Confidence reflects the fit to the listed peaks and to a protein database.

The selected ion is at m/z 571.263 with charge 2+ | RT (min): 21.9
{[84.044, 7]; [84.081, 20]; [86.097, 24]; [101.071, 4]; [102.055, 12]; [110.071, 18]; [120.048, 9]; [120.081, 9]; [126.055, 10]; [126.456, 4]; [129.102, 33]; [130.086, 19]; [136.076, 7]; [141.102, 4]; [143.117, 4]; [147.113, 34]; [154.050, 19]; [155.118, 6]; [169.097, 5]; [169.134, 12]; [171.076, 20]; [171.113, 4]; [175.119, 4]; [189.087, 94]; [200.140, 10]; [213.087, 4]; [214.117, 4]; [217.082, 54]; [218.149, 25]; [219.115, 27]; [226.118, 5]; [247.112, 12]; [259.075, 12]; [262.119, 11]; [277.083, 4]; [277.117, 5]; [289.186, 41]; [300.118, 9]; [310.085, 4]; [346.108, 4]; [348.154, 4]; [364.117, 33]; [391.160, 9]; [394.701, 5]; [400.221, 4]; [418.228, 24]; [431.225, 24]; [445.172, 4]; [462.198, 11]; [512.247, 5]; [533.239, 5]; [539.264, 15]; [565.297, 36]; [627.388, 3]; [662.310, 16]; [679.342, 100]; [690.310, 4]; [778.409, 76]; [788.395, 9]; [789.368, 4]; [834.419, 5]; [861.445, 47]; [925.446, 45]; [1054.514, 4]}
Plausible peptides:
- SEM[Oxidation]VNFEAAK | 0.99
Calculated monoisotopic mass: 1140.5121 Da | Explained intensity: 79% | Protein: Coatomer subunit gamma (SMACR_05435, A0A8S8ZPL8) | Neutral mass: 1140.511 Da
Annotation: 147.113 y1 | 218.149 y2 | 289.186 y3 | 418.228 y4 | 565.297 y5 | 679.342 y6 | 778.409 y7 | 925.446 y8 | 217.082 b2 | 364.117 b3 | 129.102 y1-H2O | 130.086 y1-NH3 | 200.140 y2-H2O | 400.221 y4-H2O | 662.310 y6-NH3 | 861.445 y8-CH4SO | 300.118 b3-CH4SO | 346.108 b3-H2O | 445.172 b4-H2O | 189.087 a2 | 539.264 prec-CH4SO(2+) | 214.117 VN internal | 219.115 M[Oxidation]V-CO internal | 247.112 M[Oxidation]V internal | 259.075 EM[Oxidation]-H2O internal | 262.119 NF internal | 277.083 EM[Oxidation] internal | 277.117 FE internal | 348.154 FEA internal | 391.160 NFE internal | 462.198 NFEA internal | 84.044 imm E-H2O | 84.081 imm K-NH3 | 102.055 imm E | 120.081 imm F

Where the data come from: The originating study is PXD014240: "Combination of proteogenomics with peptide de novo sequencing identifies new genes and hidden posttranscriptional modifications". The sample was obtained from Sordaria macrospora. Recorded for this sample: strain: R19027 (wild type); genotype: wild type; genome: PRJNA391581; material: mycelium; time: 7 days; medium: BMM liquid medium; method: trypsin digestion, pH 8. The enzyme used for digestion was trypsin.